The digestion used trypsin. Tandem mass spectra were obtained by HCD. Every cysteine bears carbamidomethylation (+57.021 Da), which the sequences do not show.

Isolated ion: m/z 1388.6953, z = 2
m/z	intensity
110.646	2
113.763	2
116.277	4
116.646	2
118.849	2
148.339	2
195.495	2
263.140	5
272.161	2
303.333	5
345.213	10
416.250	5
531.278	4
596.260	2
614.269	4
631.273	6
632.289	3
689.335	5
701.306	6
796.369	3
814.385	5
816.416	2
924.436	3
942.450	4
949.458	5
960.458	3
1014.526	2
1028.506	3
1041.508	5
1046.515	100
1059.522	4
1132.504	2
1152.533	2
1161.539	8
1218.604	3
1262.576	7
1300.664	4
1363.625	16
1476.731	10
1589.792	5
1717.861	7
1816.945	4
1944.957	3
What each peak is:
345.213 y(3) +PTK
416.250 y(4) +A
531.278 y(5) +D
689.335 y(7) +SA
949.458 y(9) +PY
1046.515 y(10) +P
1161.539 y(11) +D
1262.576 y(12) +T
1363.625 y(13) +T
1476.731 y(14) +L
1589.792 y(15) +L
1717.861 y(16) +Q
1816.945 y(17) +V
1944.957 y(19) +GA
272.161 b(3) +SLA
632.289 b(7)
960.458 b(11)
1059.522 b(12) +V
1300.664 b(14) +QL
1028.506 y(10)-18
614.269 b(7)-18
701.306 b(8)-18
814.385 b(9)-18
942.450 b(11)-18
1041.508 b(12)-18
631.273 internal-PPYSAD
ID: SLATSGDSLGAVQLLTTDPPYSADAPTK, 99%
Mods: none | Chemical formula: C120H194N30O45 | Cleavages seen: 16 of 27 | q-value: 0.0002 | Residues the ladder does not order: S1-A3, T4-D7, S8-L9, G10-A11, P20-Y21, S22-A23, P26-K28